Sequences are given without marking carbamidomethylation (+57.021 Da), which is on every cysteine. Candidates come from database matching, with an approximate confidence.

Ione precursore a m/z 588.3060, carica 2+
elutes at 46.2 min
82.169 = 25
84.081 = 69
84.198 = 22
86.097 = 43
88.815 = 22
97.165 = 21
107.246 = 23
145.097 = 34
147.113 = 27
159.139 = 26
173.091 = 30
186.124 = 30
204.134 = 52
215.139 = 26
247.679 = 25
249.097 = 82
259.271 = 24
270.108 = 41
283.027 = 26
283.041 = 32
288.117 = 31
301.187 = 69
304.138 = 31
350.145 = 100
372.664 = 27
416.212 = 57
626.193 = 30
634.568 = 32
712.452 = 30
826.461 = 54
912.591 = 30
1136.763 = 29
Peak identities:
m/z 147.113: y1 +K
m/z 204.134: y2 +G
m/z 416.212: y4 +PD
m/z 826.461: y8
m/z 249.097: b2 +(pyro)-QH
m/z 350.145: b3 +T
m/z 186.124: y2-H2O
m/z 270.108: int(PDG)
m/z 84.081: imm(K-NH3)
m/z 86.097: imm(L/I)
Best candidate: (pyro)-QHTPILSPDGK
Assignment confidence: 99%
Elemental formula: C52H82N14O17
Calculated monoisotopic mass: 1174.5982 Da
Intensity explained: 46%
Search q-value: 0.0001
Observed mass: 1174.597 Da
Residues the ladder does not order: Q1-H2, P4-S7, P8-D9

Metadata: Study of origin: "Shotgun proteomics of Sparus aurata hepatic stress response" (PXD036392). Sample origin: Sparus aurata. Experimental condition: material: liver; trial: overcrowding; time: 54 days. Proteins were cut into peptides with trypsin. The mass spectrometer was Q Exactive.